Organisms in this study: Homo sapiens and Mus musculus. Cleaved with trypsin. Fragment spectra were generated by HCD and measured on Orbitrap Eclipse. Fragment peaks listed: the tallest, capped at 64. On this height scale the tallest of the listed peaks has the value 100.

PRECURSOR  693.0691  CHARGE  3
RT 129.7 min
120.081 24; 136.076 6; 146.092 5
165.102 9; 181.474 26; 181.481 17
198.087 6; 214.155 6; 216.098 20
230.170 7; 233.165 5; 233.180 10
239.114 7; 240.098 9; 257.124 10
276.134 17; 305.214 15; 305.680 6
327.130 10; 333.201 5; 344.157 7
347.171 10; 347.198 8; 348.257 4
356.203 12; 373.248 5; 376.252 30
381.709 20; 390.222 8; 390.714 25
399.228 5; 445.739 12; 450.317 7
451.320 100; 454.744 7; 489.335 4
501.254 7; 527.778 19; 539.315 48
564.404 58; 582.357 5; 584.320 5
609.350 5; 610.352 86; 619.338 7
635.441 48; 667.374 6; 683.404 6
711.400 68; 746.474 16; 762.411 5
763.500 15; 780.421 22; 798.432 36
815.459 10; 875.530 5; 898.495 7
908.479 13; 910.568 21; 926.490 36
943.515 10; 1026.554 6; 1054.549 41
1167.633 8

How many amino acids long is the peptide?
It has 13 residues.

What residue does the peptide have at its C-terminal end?
K, that is, lysine.

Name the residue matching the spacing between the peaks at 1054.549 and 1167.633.
Delta = 113.084; match: leucine or isoleucine (L/I) (residue mass 113.084).

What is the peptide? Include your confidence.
{"(tmtpro)-AYATSQQIFQAIK(tmtpro)": "99%"}

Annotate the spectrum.
  120.081 imm. F
  136.076 imm. Y
  198.087 internal-SQ-18
  216.098 internal-SQ
  257.124 internal-QQ
  276.134 internal-FQ
  305.214 tag ion
  344.157 internal-SQQ
  347.171 internal-FQA
  348.257 a1
  376.252 b1
  451.320 y1
  539.315 b2
  564.404 y2
  582.357 a3
  610.352 b3
  635.441 y3
  683.404 a4
  711.400 b4
  746.474 y4-17
  763.500 y4
  780.421 b5-18
  798.432 b5
  898.495 a6
  908.479 b6-18
  910.568 y5
  926.490 b6
  1026.554 a7
  1054.549 b7
  1167.633 b8

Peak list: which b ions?
b1, b2, b3, b4, b5, b6, b7 and b8.

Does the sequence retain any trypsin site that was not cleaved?
It has none.